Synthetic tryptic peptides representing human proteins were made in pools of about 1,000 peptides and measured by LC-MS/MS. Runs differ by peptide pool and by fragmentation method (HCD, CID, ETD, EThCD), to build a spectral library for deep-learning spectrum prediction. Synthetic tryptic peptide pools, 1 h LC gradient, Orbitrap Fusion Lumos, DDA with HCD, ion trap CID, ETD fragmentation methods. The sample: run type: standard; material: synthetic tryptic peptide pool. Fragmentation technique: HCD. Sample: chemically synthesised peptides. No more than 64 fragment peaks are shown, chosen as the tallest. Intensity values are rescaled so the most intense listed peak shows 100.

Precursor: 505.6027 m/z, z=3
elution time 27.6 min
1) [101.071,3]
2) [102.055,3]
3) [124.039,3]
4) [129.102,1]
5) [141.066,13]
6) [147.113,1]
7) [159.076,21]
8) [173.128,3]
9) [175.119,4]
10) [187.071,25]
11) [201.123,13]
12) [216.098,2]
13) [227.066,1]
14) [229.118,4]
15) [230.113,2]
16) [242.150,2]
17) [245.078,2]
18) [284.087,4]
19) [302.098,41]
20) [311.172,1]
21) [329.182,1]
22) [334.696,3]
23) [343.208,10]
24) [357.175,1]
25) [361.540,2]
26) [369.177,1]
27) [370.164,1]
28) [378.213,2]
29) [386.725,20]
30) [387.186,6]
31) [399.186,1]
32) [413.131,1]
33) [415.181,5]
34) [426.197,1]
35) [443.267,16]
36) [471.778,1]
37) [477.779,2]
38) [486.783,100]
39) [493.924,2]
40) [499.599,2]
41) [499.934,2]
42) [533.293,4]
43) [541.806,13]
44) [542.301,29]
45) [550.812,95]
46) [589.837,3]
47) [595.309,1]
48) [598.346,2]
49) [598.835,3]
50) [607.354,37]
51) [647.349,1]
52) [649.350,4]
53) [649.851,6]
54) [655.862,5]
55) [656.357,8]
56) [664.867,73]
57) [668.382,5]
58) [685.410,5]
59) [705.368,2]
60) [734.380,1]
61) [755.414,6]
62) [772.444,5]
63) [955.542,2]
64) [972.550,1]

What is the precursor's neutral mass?
Applying (m/z − 1.00728) × 3 yields 1513.786 Da.

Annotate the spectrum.
y1 175.119; y6 685.410; y6(2+) 343.208; y7 772.444; y7(2+) 386.725; y8(2+) 443.267; y9 972.550; y9(2+) 486.783; y10(2+) 550.812; y11(2+) 607.354; y12(2+) 664.867; b2 187.071; b3 302.098; b4 415.181; y6-NH3 668.382; y6-NH3(2+) 334.696; y7-NH3 755.414; y7-NH3(2+) 378.213; y9-H2O(2+) 477.779; y10-H2O(2+) 541.806; y10-NH3(2+) 542.301; y11-H2O(2+) 598.346; y11-NH3(2+) 598.835; y12-H2O(2+) 655.862; y12-NH3(2+) 656.357; b3-H2O 284.087; a2 159.076; a4 387.186; precursor-H2O(3+) 499.599; int SI-CO 173.128; int SI 201.123; int QS 216.098; int ED-H2O 227.066; int DL 229.118; int LQ 242.150; int ED 245.078; int LQS-H2O 311.172; int LQS 329.182; int DLQ 357.175; imm. Q 101.071; imm. E 102.055; precursor-H2O(3+) iso1 499.934

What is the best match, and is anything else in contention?
1. GEDLQSISPGSRLR (0.99)

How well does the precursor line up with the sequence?
Since the calculated m/z is 505.6022, the error works out to +0.9 ppm.

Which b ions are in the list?
b2, b3 and b4.

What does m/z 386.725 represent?
That's y7(2+) at m/z 386.725, in other words the last 7 residues (SPGSRLR), charge 2+.